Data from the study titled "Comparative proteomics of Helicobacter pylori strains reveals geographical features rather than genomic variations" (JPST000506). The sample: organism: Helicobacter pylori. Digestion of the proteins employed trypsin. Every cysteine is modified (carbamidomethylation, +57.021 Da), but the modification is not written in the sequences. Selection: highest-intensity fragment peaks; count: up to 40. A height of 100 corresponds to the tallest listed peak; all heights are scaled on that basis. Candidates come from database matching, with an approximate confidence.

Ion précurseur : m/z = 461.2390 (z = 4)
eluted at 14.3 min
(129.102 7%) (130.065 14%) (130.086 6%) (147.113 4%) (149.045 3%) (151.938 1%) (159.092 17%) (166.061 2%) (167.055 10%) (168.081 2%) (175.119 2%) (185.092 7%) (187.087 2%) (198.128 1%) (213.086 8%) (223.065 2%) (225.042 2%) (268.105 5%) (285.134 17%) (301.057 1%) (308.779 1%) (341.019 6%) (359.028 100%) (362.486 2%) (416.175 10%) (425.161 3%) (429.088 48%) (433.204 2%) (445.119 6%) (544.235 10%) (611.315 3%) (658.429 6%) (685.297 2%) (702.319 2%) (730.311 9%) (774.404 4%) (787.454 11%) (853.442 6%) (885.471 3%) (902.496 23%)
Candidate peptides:
#1 FHMQWLPDELRIEK: near certain, 99%
Elemental formula: C85H128N22O22S
Monoisotopic mass: 1840.9294 Da
Bonds covered: 7 of 13
Order not shown by the fragments: F1-H2, L6-P7, D8-E9, L10-E13
Ion assignments:
  147.113 y1+
  658.429 y5+
  902.496 y7+
  285.134 b2+
  416.175 b3+
  544.235 b4+
  730.311 b5+
  129.102 y1-H2O+
  130.086 y1-NH3+
  130.065 y2-NH3++
  885.471 y7-NH3+
  702.319 a5+
  611.315 int PDELR
  159.092 imm W